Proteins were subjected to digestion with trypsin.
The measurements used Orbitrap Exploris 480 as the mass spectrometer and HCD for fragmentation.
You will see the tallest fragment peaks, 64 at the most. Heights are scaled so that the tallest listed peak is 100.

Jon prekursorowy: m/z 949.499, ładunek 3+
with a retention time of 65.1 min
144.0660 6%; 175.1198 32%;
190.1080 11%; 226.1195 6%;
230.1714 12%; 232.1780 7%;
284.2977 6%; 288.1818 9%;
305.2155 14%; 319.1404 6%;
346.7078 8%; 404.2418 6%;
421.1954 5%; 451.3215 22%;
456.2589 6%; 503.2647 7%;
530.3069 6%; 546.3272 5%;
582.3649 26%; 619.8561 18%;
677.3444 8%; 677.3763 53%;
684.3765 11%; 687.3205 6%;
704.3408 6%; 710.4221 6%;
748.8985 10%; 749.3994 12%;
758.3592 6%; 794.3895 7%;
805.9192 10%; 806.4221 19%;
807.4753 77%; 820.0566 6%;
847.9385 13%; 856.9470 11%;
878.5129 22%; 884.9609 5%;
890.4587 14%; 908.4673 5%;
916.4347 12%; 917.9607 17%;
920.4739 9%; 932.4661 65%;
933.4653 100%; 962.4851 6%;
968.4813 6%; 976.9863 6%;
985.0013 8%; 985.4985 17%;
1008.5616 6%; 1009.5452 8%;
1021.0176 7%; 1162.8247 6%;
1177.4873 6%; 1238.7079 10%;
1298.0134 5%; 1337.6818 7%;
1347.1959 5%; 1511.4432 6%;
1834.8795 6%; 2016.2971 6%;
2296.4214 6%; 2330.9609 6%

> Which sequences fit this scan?
[+304.2071]-SK[+304.2071]GQNDEENTQEAPQMK[+304.2071]
Confidence in the match: very strong
Could also be: n/a

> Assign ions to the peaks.
y1 = 451.3215, y2 = 582.3649, y3 = 710.4221, y4 = 807.4753, y4 2+ = 404.2418, y5 = 878.5129, b6 = 1238.7079, b6 2+ = 619.8561, b7 2+ = 684.3765, b8 2+ = 748.8985, b9 2+ = 805.9192, b11 2+ = 920.4739, b12 2+ = 985.0013, b10-NH3 2+ = 847.9385, tag ion = 305.2155, b8 2+ isotope = 749.3994, b9 2+ isotope = 806.4221, b12 2+ isotope = 985.4985

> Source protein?
ADP-ribose glycohydrolase MACROD2 (Macrod2, Q3UYG8), residues 49 to 65.

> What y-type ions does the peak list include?
y1, y2, y3, y4 and y5.